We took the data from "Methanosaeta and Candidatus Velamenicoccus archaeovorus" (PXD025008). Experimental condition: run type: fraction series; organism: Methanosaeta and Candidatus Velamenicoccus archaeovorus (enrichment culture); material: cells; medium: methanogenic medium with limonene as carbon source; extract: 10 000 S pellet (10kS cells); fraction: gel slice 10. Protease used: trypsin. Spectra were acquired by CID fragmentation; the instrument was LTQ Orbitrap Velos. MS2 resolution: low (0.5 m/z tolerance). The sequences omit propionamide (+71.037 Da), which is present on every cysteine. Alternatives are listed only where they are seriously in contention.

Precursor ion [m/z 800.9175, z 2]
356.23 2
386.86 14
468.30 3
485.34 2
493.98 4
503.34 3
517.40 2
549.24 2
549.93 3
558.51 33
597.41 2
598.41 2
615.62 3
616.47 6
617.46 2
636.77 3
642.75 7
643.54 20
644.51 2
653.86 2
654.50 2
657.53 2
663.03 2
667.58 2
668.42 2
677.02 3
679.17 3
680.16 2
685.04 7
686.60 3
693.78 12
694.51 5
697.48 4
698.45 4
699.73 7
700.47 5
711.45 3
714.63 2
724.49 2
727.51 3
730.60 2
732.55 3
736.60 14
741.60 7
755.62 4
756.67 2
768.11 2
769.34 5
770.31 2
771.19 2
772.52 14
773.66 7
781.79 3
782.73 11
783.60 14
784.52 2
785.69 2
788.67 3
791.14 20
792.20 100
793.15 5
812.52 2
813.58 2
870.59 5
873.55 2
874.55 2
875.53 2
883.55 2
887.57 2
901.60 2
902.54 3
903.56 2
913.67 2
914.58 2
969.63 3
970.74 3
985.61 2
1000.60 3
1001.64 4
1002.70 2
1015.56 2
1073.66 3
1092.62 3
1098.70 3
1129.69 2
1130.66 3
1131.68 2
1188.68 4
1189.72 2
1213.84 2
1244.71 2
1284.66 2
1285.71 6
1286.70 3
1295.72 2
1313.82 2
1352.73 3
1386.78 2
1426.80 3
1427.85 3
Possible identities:
#1 ELQDEVDRLSQIR (prob. 99%)
Modifications: none
Chemical formula: C66H113N21O25
Calculated monoisotopic mass: 1599.8216 Da
Precursor error: -0.7 ppm
Share of listed intensity explained: 41%
Backbone bonds with an ion: 8 of 12
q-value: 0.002
Residues whose order the peaks leave open: L2-D4, E5-V6, S10-Q11
Peak annotations: 386.86 is y6²⁺, 468.30 is b4-H2O, 503.34 is y4, 558.51 is y9²⁺, 616.47 is y5, 617.46 is y5 M+1, 736.60 is y12²⁺, 772.52 is y6, 773.66 is y6 M+1, 792.20 is precursor-H2O²⁺, 887.57 is y7, 969.63 is y8-NH3, 1313.82 is b11, 1426.80 is b12, 1427.85 is b12 M+1